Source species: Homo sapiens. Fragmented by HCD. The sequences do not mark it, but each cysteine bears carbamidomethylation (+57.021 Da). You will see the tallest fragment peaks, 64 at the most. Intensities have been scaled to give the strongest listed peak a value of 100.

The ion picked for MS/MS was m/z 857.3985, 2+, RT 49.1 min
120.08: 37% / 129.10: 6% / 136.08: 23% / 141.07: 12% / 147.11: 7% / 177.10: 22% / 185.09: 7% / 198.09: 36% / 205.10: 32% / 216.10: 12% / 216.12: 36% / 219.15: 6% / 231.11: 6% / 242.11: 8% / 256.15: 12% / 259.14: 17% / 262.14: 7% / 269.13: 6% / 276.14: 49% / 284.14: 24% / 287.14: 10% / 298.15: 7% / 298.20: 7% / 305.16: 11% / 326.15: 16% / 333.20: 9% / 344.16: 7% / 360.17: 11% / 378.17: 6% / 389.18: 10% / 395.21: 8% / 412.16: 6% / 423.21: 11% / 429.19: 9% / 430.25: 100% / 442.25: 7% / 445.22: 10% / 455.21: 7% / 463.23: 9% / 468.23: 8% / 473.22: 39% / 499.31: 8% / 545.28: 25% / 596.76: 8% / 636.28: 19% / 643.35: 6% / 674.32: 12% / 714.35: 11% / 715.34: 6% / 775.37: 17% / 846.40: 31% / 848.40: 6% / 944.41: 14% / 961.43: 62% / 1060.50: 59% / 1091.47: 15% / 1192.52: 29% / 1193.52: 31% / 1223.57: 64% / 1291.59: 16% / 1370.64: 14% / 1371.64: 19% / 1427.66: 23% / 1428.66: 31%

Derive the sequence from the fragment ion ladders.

Neutral precursor mass: 1712.782 Da, from m/z 857.3985 at charge 2+.

y ions, from the C-terminus, starting at water plus a proton (19.018):
y1 147.11: +128.09 = K
y2 333.20: +186.09 = W
y3 430.25: +97.05 = P
y4 545.28: +115.03 = D
y5 674.32: +129.04 = E
y6 775.37: +101.05 = T
y7 846.40: +71.03 = A
y8 961.43: +115.03 = D
y9 1060.50: +99.07 = V
y10 1223.57: +163.07 = Y
y11 1370.64: +147.07 = F
y12 1427.66: +57.02 = G
Spacing between the final y ion and MH+: 286.13 = a gap of unknown composition

b series, reading in from the N-terminus, initial value a proton (1.007):
b 216.10: +215.09 = a gap, perhaps N + T, or Q + S
b 287.14: +71.04 = A
b 344.16: +57.02 = G

The steps fix <215.09>AGFYVDATEDPWK, where a mass stands for residues that they leave open.

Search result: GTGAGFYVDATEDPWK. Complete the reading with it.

The gap of 215.09 is GTG, calculated 215.091.
The peptide's calculated mass is 1712.768 Da.

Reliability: very high
Fragment matches: y3 430.25; y10 1223.57; y8 961.43; y9 1060.50; internal-AGF 276.14; b6-18 473.22; imm(F) 120.08; b3-18 198.09; internal-GF 205.10; y7 846.40; y12 M+1 1428.66; y4 545.28; internal-PW 284.14; y12 1427.66; imm(Y) 136.08; internal-GF-28 177.10; y11 M+1 1371.64; b7-18 636.28; y6 775.37; a4 259.14; b5-18 326.15; y8-17 944.41; y11 1370.64; b2-18 141.07; b3 216.10; y5 674.32; internal-PW-28 256.15; b4 287.14; y2 333.20; y1 147.11; b5 344.16; y1-18 129.10; b4-18 269.13; parent-18^2 848.40